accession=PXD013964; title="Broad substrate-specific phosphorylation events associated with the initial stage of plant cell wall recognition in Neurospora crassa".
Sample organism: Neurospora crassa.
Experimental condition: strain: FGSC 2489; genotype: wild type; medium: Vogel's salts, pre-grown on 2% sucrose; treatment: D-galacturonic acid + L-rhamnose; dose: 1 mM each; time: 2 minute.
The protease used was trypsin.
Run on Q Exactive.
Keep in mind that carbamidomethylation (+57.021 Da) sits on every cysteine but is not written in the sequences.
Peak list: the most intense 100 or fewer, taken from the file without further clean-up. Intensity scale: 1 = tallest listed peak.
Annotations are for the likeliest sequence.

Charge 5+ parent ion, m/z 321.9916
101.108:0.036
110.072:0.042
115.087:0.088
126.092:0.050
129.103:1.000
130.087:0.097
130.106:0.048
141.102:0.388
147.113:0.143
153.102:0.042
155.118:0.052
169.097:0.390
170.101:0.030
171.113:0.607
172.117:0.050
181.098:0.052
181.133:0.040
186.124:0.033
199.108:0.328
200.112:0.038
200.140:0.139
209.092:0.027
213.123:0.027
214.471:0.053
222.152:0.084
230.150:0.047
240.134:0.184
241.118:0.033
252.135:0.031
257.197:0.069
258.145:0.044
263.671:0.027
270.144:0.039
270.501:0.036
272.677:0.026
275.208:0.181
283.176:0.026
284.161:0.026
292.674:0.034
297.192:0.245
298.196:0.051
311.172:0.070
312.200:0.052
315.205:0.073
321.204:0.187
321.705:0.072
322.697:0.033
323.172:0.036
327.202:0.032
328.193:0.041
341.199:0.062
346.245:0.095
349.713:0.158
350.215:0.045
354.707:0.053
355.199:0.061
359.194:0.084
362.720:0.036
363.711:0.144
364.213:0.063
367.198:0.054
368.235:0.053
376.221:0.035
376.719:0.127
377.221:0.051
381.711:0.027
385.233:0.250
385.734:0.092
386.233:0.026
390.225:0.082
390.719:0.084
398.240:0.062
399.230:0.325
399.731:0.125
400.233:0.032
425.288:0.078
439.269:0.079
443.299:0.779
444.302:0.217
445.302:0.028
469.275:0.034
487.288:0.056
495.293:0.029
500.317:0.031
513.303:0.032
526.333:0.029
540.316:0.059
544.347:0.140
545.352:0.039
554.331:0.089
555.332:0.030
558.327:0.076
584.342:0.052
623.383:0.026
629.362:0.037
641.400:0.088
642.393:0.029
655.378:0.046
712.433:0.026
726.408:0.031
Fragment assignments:
101.108 → a1
129.103 → y1-H2O
130.087 → y1-NH3
130.106 → y1-H2O isotope
147.113 → y1
214.471 → y6 3+
222.152 → y4 2+
230.150 → a2
240.134 → b2-H2O
241.118 → b2-NH3
252.135 → internal-APT-H2O
257.197 → y2-H2O
258.145 → b2
263.671 → y5-H2O 2+
270.144 → internal-APT
270.501 → y8 3+
272.677 → y5 2+
275.208 → y2
284.161 → b5-NH3 2+
292.674 → b5 2+
297.192 → internal-KPA
298.196 → internal-KPA isotope
311.172 → internal-PAAA
312.200 → y6-H2O 2+
327.202 → internal-TKP
328.193 → b6 2+
346.245 → y3
354.707 → b7-H2O 2+
355.199 → b7-NH3 2+
359.194 → b3
363.711 → b7 2+
364.213 → b7 2+ isotope
367.198 → internal-PAPT
390.225 → b8-H2O 2+
390.719 → b8-NH3 2+
398.240 → internal-TKPA
399.230 → b8 2+
399.731 → b8 2+ isotope
400.233 → b8 2+ 2nd isotope
425.288 → y4-H2O
443.299 → y4
444.302 → y4 isotope
445.302 → y4 2nd isotope
469.275 → b4-H2O
487.288 → b4
495.293 → internal-PTPAK
526.333 → y5-H2O
544.347 → y5
545.352 → y5 isotope
584.342 → b5
623.383 → y6-H2O
641.400 → y6
655.378 → b6
712.433 → y7
726.408 → b7
Sequences that fit:
1) KETKPAAAPAPTPAKK - 99%
PTMs: none | Molecular formula: C72H124N20O21 | Calculated mass: 1604.9250 Da | Precursor mass error: -2.1 ppm | Matched intensity: 57% | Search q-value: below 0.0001 | Organism: Neurospora crassa